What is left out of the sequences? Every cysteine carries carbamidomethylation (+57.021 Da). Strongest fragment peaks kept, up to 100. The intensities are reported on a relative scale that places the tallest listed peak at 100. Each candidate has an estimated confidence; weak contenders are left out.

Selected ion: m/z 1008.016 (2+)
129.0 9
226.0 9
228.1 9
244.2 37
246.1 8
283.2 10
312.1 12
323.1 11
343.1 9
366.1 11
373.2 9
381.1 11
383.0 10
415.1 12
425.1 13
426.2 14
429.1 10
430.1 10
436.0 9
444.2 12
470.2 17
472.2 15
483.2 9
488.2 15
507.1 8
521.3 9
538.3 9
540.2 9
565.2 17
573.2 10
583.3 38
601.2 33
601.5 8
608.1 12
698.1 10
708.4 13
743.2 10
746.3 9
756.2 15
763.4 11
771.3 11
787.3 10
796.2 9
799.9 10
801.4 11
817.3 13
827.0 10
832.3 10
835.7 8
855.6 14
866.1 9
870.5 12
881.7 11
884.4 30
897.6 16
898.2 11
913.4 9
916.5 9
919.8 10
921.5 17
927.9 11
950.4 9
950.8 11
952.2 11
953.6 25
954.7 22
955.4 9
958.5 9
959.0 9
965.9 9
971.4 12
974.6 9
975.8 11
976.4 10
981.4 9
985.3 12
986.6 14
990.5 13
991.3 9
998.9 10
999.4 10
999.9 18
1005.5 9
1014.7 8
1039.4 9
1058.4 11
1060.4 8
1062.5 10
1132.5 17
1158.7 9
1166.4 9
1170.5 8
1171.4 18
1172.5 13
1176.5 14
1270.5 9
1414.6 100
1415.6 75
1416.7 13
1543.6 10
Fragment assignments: 1414.6: y12 | 1415.6: y12 iso1 | 583.3: b6-H2O | 244.2: y2 or a3 | 601.2: y5 or b6 | 884.4: y7 | 1132.5: y9 | 472.2: y4 or b5 | 444.2: a5 | 985.3: y8 | 787.3: y6 | 698.1: b7 | 1543.6: y13 or b14 | 998.9: p-H2O++ | 573.2: a6 | 226.0: y2-H2O | 129.0: y1-H2O
Suggested sequence: LGTSLEPGQFTPWEDIPK, probability 99%
Formula: C93H139N21O29
Theoretical neutral mass: 2014.0048 Da
Explained intensity: 32%
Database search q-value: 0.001
Precursor neutral mass: 2014.017 Da
Order taken from the database: L1-E6, G8-Q9, W13-K18

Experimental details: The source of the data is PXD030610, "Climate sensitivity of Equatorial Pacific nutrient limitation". The sample: organism: marine plankton community; material: filtered near-surface seawater particles. The peptides result from digestion with trypsin. The peptides were measured on Orbitrap Fusion. Expect fragment mass errors of up to 0.5 m/z.